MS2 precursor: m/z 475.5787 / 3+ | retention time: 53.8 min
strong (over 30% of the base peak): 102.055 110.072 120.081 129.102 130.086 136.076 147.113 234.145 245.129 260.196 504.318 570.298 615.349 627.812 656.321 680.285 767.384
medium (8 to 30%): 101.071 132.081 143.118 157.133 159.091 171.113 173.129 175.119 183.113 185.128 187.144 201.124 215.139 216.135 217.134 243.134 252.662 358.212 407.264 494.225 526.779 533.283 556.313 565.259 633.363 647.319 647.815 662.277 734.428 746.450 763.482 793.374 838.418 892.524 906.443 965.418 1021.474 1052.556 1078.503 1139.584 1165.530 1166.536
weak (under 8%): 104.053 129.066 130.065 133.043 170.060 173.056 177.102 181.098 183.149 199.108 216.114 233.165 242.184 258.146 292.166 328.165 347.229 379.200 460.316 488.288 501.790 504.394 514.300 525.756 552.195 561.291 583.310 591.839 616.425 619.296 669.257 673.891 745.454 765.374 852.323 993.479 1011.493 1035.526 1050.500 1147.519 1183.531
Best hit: LGN(+0.98)SC(+57.02)EFRLLSK
How sure: 0.99
PTMs: deamidation on N3 and carbamidomethylation on C5; Mass error: +0.9 ppm; Backbone bonds with an ion: 10 of 11; Protein match: Double-stranded RNA-specific adenosine deaminase (ADAR, P55265); Position in protein: 626-637; Protein's organism: Homo sapiens; Precursor neutral mass: 1423.714 Da
Peak identities:
102.055 → immonium E
120.081 → immonium F
129.102 → y1-H2O
130.086 → y1-NH3
133.043 → immonium C(cam)
143.118 → a2
147.113 → y1
171.113 → b2
216.135 → y2-H2O
234.145 → y2
258.146 → a3
347.229 → y3
460.316 → y4
526.779 → y8^2
561.291 → y9-H2O^2
570.298 → y9^2
619.296 → y10-NH3^2
627.812 → y10^2
647.319 → y11-H2O^2
647.815 → y11-NH3^2
656.321 → y11^2
746.450 → y6-NH3
763.482 → y6
892.524 → y7
965.418 → b8
1035.526 → y8-NH3
1050.500 → a9
1052.556 → y8
1078.503 → b9
1139.584 → y9

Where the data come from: Sample species: Homo sapiens. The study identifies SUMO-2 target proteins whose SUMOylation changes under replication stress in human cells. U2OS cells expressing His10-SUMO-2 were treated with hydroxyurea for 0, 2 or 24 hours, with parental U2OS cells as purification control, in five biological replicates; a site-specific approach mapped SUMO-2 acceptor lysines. Conditions of this sample: strain: U2OS; treatment: hydroxyurea; time: 24 h; extract: His10-SUMO-2 conjugate purification (denaturing). Protein cleavage by trypsin. The fragmentation method was HCD.